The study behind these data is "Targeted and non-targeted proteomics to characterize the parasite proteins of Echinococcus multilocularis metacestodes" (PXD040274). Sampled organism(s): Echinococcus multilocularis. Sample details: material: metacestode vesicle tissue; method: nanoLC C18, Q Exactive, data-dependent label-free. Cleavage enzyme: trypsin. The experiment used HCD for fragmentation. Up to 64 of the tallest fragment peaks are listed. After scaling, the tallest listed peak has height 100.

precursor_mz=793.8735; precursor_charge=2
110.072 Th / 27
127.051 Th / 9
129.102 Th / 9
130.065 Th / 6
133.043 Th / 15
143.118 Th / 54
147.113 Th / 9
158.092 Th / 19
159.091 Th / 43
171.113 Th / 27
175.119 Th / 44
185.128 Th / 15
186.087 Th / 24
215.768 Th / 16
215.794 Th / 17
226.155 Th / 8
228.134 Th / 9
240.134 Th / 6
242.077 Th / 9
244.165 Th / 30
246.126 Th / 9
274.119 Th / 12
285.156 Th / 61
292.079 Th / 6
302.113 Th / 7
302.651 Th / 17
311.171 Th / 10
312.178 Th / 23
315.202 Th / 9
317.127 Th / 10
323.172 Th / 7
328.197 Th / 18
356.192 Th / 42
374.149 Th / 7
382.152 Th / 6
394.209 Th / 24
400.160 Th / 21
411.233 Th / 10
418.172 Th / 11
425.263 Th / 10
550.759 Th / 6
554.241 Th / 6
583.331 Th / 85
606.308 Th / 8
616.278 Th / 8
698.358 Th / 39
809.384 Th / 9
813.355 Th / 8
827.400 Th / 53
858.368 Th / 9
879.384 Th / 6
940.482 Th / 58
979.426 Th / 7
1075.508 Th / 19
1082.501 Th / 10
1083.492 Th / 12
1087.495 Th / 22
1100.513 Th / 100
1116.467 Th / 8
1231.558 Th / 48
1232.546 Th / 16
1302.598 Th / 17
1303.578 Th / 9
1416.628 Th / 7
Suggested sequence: GINAMC(cam)LEDGTIHR, firm
PTMs: carbamidomethylation on C6
Formula: C64H107N21O22S2
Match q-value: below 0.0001
Labelled peaks: 1100.513 (y9), 583.331 (y5), 285.156 (b3), 940.482 (y8), 143.118 (a2), 827.400 (y7), 1231.558 (y10), 175.119 (y1), 356.192 (b4), 698.358 (y6), 171.113 (b2), 110.072 (imm(H)), 186.087 (int NA), 312.178 (y2), 158.092 (y1-NH3), 328.197 (a4), 1302.598 (y11), 133.043 (imm(C(cam))), 1083.492 (y9-NH3), 425.263 (y3), 317.127 (int NAM), 1082.501 (y9-H2O), 228.134 (int IN), 809.384 (y7-H2O), 616.278 (y10 2+), 1416.628 (y12), 550.759 (y9 2+), 292.079 (int MC(cam))